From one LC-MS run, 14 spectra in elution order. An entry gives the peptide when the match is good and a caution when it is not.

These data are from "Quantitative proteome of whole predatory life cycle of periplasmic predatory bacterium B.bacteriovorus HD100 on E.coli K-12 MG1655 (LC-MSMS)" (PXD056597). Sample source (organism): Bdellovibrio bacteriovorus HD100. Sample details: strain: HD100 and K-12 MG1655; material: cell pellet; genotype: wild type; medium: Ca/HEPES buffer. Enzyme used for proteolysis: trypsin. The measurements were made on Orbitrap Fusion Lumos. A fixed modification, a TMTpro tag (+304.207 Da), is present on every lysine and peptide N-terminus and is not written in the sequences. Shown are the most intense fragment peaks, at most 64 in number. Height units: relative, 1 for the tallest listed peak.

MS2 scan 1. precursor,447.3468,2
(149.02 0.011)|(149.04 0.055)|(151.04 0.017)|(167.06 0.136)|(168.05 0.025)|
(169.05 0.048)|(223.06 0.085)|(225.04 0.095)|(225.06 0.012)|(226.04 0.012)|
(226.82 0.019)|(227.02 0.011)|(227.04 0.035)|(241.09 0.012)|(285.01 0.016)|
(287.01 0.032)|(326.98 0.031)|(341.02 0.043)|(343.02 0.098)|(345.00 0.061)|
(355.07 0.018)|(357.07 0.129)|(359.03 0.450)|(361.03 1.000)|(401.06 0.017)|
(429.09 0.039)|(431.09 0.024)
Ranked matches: no confident match
Neutral mass: 892.679 Da

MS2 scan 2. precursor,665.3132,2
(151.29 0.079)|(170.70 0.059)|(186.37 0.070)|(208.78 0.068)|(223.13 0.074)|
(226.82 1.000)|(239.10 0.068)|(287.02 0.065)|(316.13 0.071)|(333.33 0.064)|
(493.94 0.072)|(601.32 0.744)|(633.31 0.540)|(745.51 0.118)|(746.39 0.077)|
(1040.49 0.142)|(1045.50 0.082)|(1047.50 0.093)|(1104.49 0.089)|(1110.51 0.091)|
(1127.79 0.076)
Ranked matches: unassigned
Neutral mass: 1328.612 Da

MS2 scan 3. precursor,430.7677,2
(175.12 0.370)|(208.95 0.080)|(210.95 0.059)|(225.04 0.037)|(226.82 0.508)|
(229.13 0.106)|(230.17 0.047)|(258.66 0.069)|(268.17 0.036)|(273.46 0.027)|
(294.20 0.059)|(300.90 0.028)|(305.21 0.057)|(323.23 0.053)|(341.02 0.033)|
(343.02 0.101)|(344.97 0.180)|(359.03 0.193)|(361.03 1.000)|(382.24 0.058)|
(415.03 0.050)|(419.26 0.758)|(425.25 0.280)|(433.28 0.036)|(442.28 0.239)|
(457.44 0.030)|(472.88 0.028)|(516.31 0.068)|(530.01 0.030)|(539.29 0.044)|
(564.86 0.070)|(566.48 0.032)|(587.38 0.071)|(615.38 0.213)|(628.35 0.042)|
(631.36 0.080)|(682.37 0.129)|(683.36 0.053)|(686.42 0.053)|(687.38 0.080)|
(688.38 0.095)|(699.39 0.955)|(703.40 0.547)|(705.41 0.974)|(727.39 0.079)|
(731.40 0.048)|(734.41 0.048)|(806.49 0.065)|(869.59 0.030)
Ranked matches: not identified
Neutral mass: 859.521 Da

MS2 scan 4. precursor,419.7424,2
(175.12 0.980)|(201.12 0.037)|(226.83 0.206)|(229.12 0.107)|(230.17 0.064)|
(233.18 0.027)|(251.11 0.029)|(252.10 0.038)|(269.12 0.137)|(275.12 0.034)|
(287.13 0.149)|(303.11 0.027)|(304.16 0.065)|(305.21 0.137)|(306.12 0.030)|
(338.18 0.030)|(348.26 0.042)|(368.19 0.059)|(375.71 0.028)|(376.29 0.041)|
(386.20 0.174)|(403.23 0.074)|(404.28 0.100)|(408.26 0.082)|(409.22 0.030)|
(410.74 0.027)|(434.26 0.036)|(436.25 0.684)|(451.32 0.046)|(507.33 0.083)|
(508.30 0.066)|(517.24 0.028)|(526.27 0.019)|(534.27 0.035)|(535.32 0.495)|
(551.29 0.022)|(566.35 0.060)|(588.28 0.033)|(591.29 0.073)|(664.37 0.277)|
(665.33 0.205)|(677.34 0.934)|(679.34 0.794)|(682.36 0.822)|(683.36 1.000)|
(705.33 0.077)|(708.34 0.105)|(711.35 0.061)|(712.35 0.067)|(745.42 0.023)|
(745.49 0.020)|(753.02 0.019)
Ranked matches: no peptide assigned
Neutral mass: 837.470 Da

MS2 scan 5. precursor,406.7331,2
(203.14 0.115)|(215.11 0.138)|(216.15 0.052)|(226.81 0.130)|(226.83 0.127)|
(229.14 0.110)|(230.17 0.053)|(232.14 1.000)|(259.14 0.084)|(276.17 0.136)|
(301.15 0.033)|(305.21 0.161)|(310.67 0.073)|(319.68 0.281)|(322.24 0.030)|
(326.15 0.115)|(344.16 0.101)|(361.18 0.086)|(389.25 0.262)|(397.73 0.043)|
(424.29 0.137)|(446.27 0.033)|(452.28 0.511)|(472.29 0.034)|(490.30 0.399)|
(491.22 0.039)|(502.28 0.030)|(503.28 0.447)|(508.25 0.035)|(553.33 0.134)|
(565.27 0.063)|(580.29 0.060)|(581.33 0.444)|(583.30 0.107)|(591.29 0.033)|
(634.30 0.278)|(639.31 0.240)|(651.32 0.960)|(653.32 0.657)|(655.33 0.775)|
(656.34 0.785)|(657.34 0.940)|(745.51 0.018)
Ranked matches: unassigned
Neutral mass: 811.452 Da

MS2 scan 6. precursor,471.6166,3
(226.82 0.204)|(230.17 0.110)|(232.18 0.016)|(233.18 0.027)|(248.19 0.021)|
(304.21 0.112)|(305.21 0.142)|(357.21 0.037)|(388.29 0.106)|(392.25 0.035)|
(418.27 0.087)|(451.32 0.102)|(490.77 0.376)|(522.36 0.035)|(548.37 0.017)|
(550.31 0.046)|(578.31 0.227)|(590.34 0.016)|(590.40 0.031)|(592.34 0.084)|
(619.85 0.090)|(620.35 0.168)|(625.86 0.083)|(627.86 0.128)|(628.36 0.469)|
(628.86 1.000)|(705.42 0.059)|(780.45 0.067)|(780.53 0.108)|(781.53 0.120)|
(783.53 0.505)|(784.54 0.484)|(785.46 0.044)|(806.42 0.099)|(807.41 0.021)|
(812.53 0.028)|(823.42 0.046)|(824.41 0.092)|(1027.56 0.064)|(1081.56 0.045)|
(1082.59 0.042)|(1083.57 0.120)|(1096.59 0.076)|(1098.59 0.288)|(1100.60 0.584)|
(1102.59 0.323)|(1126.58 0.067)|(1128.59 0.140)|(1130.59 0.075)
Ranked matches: {"SGEIDRK": "55%"}
Neutral mass: 1411.828 Da
Peak annotations:
451.32 y1
304.21 y2^2
418.27 y4^2
392.25 b1
578.31 b3
806.42 b5
590.40 y2-NH3
705.42 y3-NH3
550.31 a3
305.21 whole tag

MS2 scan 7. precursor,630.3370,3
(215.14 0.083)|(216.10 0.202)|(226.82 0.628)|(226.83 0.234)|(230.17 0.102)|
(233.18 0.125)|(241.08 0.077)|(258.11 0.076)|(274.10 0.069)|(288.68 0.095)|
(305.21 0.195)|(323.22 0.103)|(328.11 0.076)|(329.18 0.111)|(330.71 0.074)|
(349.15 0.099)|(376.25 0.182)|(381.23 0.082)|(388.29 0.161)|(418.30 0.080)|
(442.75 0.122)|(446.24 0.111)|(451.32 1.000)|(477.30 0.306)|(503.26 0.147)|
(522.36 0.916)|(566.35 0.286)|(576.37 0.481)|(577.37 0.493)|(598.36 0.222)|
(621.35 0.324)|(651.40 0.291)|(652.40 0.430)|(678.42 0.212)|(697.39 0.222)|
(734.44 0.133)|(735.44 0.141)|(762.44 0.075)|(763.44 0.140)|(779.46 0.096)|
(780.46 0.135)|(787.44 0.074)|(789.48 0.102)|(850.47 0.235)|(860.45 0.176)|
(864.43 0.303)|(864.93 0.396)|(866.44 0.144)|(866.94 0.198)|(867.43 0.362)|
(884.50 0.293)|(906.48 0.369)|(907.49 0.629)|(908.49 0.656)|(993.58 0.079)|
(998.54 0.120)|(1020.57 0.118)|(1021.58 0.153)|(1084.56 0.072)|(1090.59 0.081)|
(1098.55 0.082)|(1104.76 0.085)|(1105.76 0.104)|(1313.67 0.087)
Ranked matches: {"RDWENPGVTQLNR": "30%"}
Neutral mass: 1887.989 Da
Peak annotations:
787.44 y7
884.50 y8
442.75 y8^2
998.54 y9
1313.67 y11
288.68 b2^2
446.24 b4^2
503.26 b5^2
1084.56 b6-H2O
305.21 whole tag
Probably mixed in: ATVTGDGLSQEAK [z=3] - y1 451.32, b2 477.30, y2 522.36, b3 576.37, y3 651.40, b5 734.44, y4 779.46, b7 906.48

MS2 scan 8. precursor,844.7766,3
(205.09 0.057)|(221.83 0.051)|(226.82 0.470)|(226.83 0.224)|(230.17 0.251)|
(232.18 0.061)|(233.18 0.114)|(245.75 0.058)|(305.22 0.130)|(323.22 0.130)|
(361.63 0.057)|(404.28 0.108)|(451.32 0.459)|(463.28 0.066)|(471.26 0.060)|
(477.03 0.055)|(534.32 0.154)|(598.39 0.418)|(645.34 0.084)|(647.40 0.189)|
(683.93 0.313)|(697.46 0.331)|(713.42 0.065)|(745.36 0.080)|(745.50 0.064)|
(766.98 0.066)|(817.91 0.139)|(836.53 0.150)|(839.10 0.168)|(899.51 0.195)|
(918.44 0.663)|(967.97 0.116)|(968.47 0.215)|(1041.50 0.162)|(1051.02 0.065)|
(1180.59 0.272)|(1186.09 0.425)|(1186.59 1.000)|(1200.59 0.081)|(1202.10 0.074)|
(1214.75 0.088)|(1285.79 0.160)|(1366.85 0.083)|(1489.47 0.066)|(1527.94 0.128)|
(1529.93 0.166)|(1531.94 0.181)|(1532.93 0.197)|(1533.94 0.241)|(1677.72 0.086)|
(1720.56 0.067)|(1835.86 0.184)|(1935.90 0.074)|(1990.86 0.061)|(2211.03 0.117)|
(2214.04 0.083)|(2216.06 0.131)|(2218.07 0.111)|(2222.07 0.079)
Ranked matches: {"GTAIGNRGEENTESDVFK": "90%"}
Chemical formula: C95[13C]14H176N26[15N]4O38
Calculated monoisotopic mass: 2531.3113 Da
Precursor mass error: -1.3 ppm
Matched intensity: 33%
Neutral mass: 2531.308 Da
Peak annotations:
451.32 y1
598.39 y2
697.46 y3
899.51 y5
463.28 b2
534.32 b3
647.40 b4
645.34 b10^2
1835.86 b15
918.44 b15^2
967.97 b16^2
1041.50 b17^2
839.10 precursor-NH3^3
305.22 whole tag

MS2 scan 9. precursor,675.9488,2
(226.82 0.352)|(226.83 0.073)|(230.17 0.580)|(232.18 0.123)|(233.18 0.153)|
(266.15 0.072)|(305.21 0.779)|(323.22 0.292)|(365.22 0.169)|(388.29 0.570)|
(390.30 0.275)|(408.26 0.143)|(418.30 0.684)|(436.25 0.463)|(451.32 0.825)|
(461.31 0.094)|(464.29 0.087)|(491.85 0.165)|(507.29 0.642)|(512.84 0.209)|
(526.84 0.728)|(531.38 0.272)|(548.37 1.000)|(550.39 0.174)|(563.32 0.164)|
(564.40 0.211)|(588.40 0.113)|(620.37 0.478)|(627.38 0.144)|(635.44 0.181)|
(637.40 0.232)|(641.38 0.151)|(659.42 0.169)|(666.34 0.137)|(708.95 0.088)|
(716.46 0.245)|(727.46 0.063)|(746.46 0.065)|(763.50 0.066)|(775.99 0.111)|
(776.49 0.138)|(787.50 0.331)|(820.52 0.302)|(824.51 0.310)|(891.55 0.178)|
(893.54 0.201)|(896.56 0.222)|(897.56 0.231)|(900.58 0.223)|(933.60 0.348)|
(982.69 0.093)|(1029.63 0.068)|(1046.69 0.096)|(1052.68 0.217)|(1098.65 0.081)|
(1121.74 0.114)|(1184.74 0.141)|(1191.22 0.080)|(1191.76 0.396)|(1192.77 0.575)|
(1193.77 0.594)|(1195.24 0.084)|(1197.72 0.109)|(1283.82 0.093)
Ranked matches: {"ILGQALK": "65%", "ILGQAIK": "20%"}
These differ only by I and L, which have the same mass.
Neutral mass: 1349.883 Da
Peak annotations (best match):
451.32 y1
564.40 y2
635.44 y3
763.50 y4
820.52 y5
933.60 y6
418.30 b1
531.38 b2
588.40 b3
716.46 b4
787.50 b5
900.58 b6
390.30 a1
305.21 whole tag

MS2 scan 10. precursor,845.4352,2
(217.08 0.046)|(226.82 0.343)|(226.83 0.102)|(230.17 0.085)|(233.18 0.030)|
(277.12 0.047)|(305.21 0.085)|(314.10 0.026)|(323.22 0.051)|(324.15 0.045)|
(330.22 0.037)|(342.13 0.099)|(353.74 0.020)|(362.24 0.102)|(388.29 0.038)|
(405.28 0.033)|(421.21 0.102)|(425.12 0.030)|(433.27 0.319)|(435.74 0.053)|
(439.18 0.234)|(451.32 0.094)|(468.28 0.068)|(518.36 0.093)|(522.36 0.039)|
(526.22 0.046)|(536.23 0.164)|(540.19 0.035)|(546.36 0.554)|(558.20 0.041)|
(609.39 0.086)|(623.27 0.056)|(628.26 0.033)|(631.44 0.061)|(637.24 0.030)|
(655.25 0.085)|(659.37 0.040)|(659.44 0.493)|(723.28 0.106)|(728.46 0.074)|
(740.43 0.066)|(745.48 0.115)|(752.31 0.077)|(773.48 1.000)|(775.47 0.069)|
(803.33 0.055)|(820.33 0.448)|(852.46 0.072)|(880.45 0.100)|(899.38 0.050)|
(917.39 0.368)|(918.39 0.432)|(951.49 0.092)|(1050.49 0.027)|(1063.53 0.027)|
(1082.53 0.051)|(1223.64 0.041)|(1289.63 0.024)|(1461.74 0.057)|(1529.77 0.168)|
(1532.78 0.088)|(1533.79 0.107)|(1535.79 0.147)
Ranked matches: {"GALLNPPPEDSEF": "95%"}
Chemical formula: C70[13C]7H117N15[15N]2O25
Calculated monoisotopic mass: 1688.8582 Da
Precursor mass error: -1.4 ppm
Matched intensity: 61%
Neutral mass: 1688.856 Da
Peak annotations:
723.28 y6
820.33 y7
917.39 y8
362.24 b1
433.27 b2
546.36 b3
659.44 b4
773.48 b5
277.12 y2-H2O
899.38 y8-H2O
405.28 a2
518.36 a3
631.44 a4
745.48 a5
217.08 int SE
324.15 int PPE
342.13 int PED
421.21 int PPPE
439.18 int PPED
526.22 int PPEDS
536.23 int PPPED
558.20 int PEDSE
623.27 int PPPEDS
655.25 int PPEDSE
305.21 whole tag

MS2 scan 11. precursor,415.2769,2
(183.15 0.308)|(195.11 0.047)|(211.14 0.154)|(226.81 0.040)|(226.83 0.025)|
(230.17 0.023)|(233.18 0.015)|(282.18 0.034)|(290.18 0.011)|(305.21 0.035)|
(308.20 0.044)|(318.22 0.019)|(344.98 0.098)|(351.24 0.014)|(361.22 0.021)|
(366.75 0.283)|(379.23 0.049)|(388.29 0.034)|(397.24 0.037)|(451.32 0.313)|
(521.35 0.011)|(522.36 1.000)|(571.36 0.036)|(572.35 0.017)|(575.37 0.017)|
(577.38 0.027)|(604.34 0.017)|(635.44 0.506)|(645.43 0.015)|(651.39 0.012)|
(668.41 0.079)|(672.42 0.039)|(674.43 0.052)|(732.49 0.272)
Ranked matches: unknown
Neutral mass: 828.539 Da

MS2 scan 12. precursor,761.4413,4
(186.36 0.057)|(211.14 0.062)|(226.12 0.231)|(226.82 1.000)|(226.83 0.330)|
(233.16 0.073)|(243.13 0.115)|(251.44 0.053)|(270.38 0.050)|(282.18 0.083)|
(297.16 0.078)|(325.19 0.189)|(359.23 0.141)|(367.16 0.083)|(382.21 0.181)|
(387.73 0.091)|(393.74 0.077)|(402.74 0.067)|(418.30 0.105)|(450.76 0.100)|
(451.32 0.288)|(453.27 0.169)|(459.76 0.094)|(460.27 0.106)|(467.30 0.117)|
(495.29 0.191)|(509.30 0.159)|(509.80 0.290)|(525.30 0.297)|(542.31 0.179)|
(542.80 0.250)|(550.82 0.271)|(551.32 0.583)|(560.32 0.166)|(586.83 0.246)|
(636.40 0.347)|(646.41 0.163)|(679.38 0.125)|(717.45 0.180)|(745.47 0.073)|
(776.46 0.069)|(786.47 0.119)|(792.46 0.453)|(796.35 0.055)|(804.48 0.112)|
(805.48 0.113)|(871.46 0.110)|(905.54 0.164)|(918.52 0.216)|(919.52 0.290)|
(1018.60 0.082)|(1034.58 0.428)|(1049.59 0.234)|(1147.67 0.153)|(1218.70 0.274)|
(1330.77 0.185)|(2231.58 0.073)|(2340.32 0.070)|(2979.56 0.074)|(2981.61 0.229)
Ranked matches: {"WSTILELAPQVGIPLAPTSQGQK": "90%"}
Chemical formula: C127[13C]14H230N30[15N]4O39
Calculated monoisotopic mass: 3041.7411 Da
Precursor mass error: -1.6 ppm
Matched intensity: 35%
Neutral mass: 3041.736 Da
Peak annotations:
451.32 y1
636.40 y3
1049.59 y7
525.30 y7^2
1330.77 y10
679.38 b3
792.46 b4
905.54 b5
1034.58 b6
1147.67 b7
1218.70 b8
560.32 b2-H2O
282.18 int LAP
297.16 int APQ
325.19 int PQV
382.21 int PQVG
495.29 int PQVGI

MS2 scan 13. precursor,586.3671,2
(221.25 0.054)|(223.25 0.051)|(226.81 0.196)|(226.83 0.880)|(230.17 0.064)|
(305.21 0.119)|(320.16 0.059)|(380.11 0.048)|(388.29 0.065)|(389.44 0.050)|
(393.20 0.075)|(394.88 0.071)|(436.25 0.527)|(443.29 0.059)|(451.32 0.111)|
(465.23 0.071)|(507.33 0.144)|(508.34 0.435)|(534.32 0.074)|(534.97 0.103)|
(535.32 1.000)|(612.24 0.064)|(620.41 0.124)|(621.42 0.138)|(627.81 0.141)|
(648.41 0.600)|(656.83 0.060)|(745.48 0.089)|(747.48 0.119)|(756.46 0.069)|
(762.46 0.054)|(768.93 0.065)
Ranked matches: none found
Neutral mass: 1170.720 Da

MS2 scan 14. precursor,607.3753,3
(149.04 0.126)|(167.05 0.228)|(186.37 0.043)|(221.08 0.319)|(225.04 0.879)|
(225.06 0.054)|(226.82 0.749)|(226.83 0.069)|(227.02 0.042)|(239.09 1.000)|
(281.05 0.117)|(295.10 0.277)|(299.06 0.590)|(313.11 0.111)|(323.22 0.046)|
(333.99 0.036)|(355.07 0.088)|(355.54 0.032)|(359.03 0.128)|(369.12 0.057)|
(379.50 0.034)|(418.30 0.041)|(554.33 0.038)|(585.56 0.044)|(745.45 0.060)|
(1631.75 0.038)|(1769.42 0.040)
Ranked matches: no peptide assigned
Neutral mass: 1819.104 Da